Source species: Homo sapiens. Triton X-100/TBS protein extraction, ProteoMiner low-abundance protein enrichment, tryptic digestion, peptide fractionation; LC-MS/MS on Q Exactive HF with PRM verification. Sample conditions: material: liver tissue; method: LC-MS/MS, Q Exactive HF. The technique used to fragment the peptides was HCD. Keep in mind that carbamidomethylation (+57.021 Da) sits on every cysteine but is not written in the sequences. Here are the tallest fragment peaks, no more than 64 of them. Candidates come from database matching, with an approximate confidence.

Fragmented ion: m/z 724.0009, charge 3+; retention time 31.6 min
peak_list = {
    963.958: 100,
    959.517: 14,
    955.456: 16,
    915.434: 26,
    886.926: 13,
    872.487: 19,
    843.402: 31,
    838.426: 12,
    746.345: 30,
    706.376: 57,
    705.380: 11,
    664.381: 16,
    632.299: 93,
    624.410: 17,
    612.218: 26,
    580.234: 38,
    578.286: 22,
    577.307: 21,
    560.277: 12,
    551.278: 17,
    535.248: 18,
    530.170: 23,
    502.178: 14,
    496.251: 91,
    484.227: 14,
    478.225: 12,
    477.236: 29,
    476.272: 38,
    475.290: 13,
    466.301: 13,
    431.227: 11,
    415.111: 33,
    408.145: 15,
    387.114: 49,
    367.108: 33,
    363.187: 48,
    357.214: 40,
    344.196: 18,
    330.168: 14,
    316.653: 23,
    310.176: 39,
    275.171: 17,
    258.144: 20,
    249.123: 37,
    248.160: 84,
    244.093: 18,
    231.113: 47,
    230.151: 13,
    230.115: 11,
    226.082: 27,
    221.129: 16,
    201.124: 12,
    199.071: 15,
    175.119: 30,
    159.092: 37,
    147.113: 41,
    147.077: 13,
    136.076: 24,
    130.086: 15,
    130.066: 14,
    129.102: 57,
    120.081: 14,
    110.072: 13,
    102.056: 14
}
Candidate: Q(+0.98)NPGSPRPGSTGTWNPGSSER, probability 60% / QN(+0.98)PGSPRPGSTGTWNPGSSER, probability 30%
Protein match: Fibrinogen alpha chain (FGA, P02671)
Location: 347-367
Species: Homo sapiens
Peak annotations under the best match: a1 at 102.056 | immonium W at 159.092 | y1 at 175.119 | b2-H2O at 226.082 | b2 at 244.093 | y6^2+ at 316.653 | y4 at 478.225 | y5 at 535.248 | y6 at 632.299 | y7 at 746.345 | y16^2+ at 843.402 | y17^2+ at 886.926 | y18^2+ at 915.434 | y19-NH3^2+ at 955.456 | y19^2+ at 963.958